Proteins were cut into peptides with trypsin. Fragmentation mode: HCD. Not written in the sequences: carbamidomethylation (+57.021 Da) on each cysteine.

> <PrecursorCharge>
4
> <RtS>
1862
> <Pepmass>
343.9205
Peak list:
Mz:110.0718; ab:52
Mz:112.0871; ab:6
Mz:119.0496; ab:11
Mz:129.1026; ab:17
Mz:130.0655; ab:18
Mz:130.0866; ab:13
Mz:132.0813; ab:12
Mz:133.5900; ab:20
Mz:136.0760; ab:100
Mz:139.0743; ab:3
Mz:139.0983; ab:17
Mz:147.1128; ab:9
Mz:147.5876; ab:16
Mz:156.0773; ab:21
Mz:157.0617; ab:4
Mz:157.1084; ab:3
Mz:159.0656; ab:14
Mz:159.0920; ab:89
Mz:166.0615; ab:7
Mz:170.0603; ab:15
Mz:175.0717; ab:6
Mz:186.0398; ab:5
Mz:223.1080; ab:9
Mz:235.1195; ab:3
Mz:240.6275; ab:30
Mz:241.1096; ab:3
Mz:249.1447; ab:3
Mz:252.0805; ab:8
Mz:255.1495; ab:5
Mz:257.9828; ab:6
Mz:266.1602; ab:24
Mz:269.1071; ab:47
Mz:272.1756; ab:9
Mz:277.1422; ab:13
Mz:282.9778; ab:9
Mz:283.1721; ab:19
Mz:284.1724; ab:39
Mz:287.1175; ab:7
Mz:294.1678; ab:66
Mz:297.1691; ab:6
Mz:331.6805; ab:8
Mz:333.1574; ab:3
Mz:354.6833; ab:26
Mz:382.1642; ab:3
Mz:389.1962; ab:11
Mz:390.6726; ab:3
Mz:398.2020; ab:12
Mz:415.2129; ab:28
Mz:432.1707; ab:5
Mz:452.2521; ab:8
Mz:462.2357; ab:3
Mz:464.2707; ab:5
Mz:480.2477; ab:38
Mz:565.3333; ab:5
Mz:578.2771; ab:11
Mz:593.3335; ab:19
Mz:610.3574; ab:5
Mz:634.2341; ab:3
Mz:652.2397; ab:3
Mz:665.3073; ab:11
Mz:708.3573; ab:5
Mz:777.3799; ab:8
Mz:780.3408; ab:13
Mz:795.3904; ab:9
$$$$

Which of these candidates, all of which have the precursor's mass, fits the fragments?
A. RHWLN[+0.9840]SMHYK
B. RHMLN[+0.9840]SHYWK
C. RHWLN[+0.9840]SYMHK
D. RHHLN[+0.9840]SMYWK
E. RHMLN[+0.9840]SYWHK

C = RHWLN[+0.9840]SYMHK. The counts of b and y ions that match are 16 for A, 3 for B, 19 for C, 3 for D and 4 for E.

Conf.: 99%
Interpreted peaks: imm H (110.0718), imm R-NH3 (112.0871), y1-H2O (129.1026), y1-NH3 (130.0866), imm Y (136.0760), y3+++ (139.0743), y1 (147.1128), b2++ (147.5876), imm W (159.0920), b3++ (240.6275), y2-H2O (266.1602), int. MH (269.1071), b2-NH3 (277.1422), y2 (284.1724), b2 (294.1678), b4++ (297.1691), y5++ (333.1574), b5++ (354.6833), y6-NH3++ (382.1642), b6-H2O++ (389.1962), y6++ (390.6726), b6++ (398.2020), y3 (415.2129), int. YMH (432.1707), a3 (452.2521), b3-H2O (462.2357), b3 (480.2477), a4 (565.3333), y4 (578.2771), b4 (593.3335), y5 (665.3073), b5 (708.3573), b6-H2O (777.3799), y6 (780.3408), b6 (795.3904)